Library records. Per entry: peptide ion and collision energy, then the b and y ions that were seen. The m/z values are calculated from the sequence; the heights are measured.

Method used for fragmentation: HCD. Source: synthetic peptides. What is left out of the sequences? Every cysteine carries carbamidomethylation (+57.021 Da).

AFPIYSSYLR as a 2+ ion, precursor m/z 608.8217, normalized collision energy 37
175.119 [100] [y1]
219.113 [40] [b2]
288.203 [10] [y2]
316.166 [20] [b3]
451.266 [20] [y3]
499.769 [40] [y8++]
538.298 [70] [y4]
625.330 [240] [y5]
788.394 [1000] [y6]
901.478 [280] [y7]
998.531 [350] [y8]

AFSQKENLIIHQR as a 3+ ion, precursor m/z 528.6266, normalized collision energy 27
175.119 [30] [y1]
219.113 [160] [b2]
220.622 [90] [y3++]
277.164 [140] [y4++]
303.178 [80] [y2]
306.145 [20] [b3]
333.706 [70] [y5++]
390.248 [20] [y6++]
403.196 [30] [b7++]
440.236 [320] [y3]
447.269 [20] [y7++]
459.738 [110] [b8++]
511.791 [40] [y8++]
516.280 [30] [b9++]
553.320 [600] [y4]
575.838 [130] [y9++]
639.867 [70] [y10++]
641.351 [20] [b11++]
666.405 [190] [y5]
683.383 [1000] [y11++]
691.341 [20] [b6]
756.918 [110] [y12++]
779.489 [20] [y6]
805.384 [120] [b7]
893.532 [30] [y7]
918.468 [280] [b8]
1022.574 [40] [y8]
1031.552 [70] [b9]
1150.669 [10] [y9]

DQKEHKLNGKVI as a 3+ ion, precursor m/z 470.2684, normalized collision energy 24
132.102 [500] [y1]
231.170 [167] [y2]
244.093 [167] [b2]
383.696 [333] [b6++]
386.258 [167] [y7++]
440.238 [333] [b7++]
454.787 [167] [y8++]
519.309 [167] [y9++]
583.356 [833] [y10++]
589.817 [500] [b10++]
639.352 [1000] [b11++]
643.414 [167] [y6]

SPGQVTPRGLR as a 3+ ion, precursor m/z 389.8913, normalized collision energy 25
175.119 [30] [y1]
185.092 [80] [b2]
242.114 [10] [b3]
299.693 [10] [y5++]
350.217 [50] [y6++]
399.751 [140] [y7++]
463.780 [160] [y8++]
492.291 [1000] [y9++]
540.817 [140] [y10++]

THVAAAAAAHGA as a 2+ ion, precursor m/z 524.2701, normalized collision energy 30
239.114 [1000] [b2]
284.135 [300] [y3]
338.182 [520] [b3]
347.188 [10] [b8++]
355.172 [90] [y4]
409.219 [110] [b4]
426.210 [60] [y5]
451.236 [140] [b10++]
473.746 [200] [y11++]
479.746 [70] [b11++]
480.257 [90] [b5]
497.247 [70] [y6]
551.294 [50] [b6]
568.284 [100] [y7]
622.331 [50] [b7]
639.321 [160] [y8]
693.368 [80] [b8]
710.358 [530] [y9]
764.405 [140] [b9]
809.426 [570] [y10]

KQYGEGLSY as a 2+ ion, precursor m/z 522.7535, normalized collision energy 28
182.081 [880] [y1]
257.161 [30] [b2]
269.113 [1000] [y2]
332.158 [20] [b6++]
388.701 [20] [b7++]
420.224 [70] [b3]
432.217 [110] [b8++]
439.219 [10] [y4]
477.246 [10] [b4]
606.288 [130] [b5]
625.283 [20] [y6]
663.310 [220] [b6]
776.394 [840] [b7]
788.346 [40] [y7]
863.426 [570] [b8]

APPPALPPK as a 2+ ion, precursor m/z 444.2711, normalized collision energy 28
147.113 [20] [y1]
169.097 [280] [b2]
244.166 [30] [y2]
266.150 [40] [b3]
311.700 [40] [y6++]
341.218 [240] [y3]
360.226 [230] [y7++]
408.753 [300] [y8++]
454.302 [20] [y4]
525.340 [10] [y5]
547.324 [20] [b6]
622.392 [180] [y6]
719.445 [1000] [y7]
816.498 [20] [y8]

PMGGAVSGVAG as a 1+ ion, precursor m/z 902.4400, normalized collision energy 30
229.101 [150] [b2]
286.122 [100] [b3]
343.143 [160] [b4]
414.181 [1000] [b5]
513.249 [730] [b6]
600.281 [230] [b7]
657.302 [410] [b8]
756.371 [300] [b9]
827.408 [150] [b10]

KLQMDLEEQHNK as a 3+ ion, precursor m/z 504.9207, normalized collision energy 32
147.113 [236] [y1]
199.611 [22] [y3++]
242.186 [101] [b2]
261.156 [472] [y2]
308.660 [45] [b5++]
328.162 [101] [y5++]
370.245 [247] [b3]
392.683 [90] [y6++]
398.215 [438] [y3]
449.225 [213] [y7++]
494.244 [22] [b8++]
501.285 [146] [b4]
506.738 [56] [y8++]
526.273 [213] [y4]
572.259 [157] [y9++]
616.312 [1000] [b5]
626.803 [34] [b10++]
636.288 [124] [y10++]
655.316 [629] [y5]
683.825 [101] [b11++]
692.830 [247] [y11++]
729.396 [483] [b6]
784.358 [517] [y6]
858.439 [146] [b7]
897.442 [135] [y7]
987.482 [67] [b8]
1012.469 [180] [y8]
1115.540 [90] [b9]
1143.510 [180] [y9]

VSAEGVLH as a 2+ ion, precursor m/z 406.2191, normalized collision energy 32
156.077 [1000] [y1]
187.108 [250] [b2]
258.145 [20] [b3]
269.161 [640] [y2]
368.229 [40] [y3]
425.251 [250] [y4]
444.209 [130] [b5]
554.293 [170] [y5]
625.330 [230] [y6]
712.362 [360] [y7]

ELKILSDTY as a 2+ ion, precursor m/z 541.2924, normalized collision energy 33
182.081 [1000] [y1]
243.134 [30] [b2]
283.129 [360] [y2]
371.229 [60] [b3]
484.313 [170] [b4]
597.397 [130] [b5]
598.272 [10] [y5]
684.429 [30] [b6]
799.456 [140] [b7]
839.451 [120] [y7]
900.504 [60] [b8]

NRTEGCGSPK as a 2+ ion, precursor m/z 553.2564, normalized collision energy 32
147.113 [330] [y1]
244.166 [1000] [y2]
271.151 [60] [b2]
331.198 [70] [y3]
388.219 [30] [y4]
431.677 [30] [b8++]
496.235 [20] [y9++]
501.242 [130] [b4]
558.263 [50] [b5]
605.271 [70] [y6]
718.294 [60] [b6]
734.314 [20] [y7]
775.315 [150] [b7]
835.361 [210] [y8]
862.347 [930] [b8]